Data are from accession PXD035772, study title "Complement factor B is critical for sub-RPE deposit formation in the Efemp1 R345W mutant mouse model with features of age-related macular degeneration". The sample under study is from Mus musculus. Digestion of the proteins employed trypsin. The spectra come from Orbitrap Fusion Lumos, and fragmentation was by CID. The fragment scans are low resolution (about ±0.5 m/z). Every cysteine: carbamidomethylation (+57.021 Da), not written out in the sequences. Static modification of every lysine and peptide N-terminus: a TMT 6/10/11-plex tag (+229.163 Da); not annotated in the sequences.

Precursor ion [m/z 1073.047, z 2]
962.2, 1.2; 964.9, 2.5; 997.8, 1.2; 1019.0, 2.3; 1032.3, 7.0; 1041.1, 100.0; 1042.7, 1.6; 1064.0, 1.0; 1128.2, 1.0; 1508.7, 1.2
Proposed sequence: LEEAGGATSAQIEM[+15.9949]NK plus a sodium ion in place of a proton (+21.982 Da), site not determined
Confidence: 0.40
Precursor neutral mass: 2144.079 Da
Labelled peaks:
1508.7: b13